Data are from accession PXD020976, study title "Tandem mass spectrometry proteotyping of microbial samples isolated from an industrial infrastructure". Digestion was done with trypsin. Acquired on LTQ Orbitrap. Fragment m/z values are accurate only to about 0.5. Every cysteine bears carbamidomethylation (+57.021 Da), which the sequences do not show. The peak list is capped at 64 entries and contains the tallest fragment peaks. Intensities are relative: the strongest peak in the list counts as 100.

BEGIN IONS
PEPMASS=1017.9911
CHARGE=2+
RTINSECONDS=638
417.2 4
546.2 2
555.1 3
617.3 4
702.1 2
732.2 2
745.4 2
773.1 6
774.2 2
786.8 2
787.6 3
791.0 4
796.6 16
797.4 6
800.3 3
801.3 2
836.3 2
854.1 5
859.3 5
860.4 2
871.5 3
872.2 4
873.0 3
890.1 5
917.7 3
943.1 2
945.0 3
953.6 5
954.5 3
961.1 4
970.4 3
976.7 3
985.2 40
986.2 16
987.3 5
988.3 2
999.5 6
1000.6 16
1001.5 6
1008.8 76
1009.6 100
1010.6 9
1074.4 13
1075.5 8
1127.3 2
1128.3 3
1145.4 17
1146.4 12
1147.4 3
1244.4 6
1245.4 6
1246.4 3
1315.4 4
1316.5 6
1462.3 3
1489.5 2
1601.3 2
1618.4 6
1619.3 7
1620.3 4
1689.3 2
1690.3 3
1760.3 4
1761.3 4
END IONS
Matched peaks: 1008.8 -> precursor-H2O++, 1145.4 -> y11, 796.6 -> y15++, 1074.4 -> y10, 1146.4 -> y11 13C, 1075.5 -> y10 13C, 773.1 -> b7-H2O, 1244.4 -> y12, 890.1 -> b8, 859.3 -> y8, 1315.4 -> y13, 872.2 -> b8-H2O, 791.0 -> b7, 417.2 -> y4, 1128.3 -> y11-NH3, 555.1 -> b5-H2O, 970.4 -> y9-NH3, 1489.5 -> b14, 702.1 -> b6-H2O, 860.4 -> y8 13C, 546.2 -> y5
ID: EAQDEFAVASQNKAEAAQK (99%)
Mods: none
Chemical formula: C85H135N25O33
Monoisotopic mass: 2033.9654 Da
Precursor mass error: +1.1 ppm
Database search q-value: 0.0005